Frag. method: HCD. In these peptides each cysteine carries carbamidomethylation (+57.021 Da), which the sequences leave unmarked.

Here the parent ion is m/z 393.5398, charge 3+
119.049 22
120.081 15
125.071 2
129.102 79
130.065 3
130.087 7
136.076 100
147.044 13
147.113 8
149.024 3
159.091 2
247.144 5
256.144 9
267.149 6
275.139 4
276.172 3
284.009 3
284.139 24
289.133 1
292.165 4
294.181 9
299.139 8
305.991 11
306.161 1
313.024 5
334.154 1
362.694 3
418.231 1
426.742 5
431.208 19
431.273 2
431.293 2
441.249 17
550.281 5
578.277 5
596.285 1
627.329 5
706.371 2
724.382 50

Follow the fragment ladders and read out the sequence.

The neutral mass of the precursor (m/z 393.5398, 3+) is 1177.598 Da.

y series, C-terminal residue first, counted from water plus a proton (19.018):
y1 147.113: +128.095 = K
y2 294.181: +147.068 = F
y3 441.249: +147.068 = F
y4 627.329: +186.080 = W
y5 724.382: +97.053 = P
Whole peptide (MH+) minus the last y ion: 454.22 = a gap (residues unknown)

Partial sequence: [454.22]PWFFK.

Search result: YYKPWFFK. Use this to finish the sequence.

454.22: YYK, 454.222 by calculation
Total: 1177.596 Da calculated, 1177.598 Da from the precursor.

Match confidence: 99%
Identified fragments: {"120.08": "immonium F", "129.10": "y(1)-H2O", "130.09": "y(1)-NH3", "136.08": "immonium Y", "147.11": "y(1)", "159.09": "immonium W", "256.14": "int(PW-CO)", "276.17": "y(2)-H2O", "284.14": "int(PW)", "292.17": "int(YK)", "294.18": "y(2)", "299.14": "a(2)", "306.16": "int(WF-CO)", "334.15": "int(WF)", "362.69": "y(5)²⁺", "418.23": "y(6)-NH3²⁺", "426.74": "y(6)²⁺", "431.21": "int(PWF)", "441.25": "y(3)", "578.28": "int(PWFF)", "627.33": "y(4)", "724.38": "y(5)"}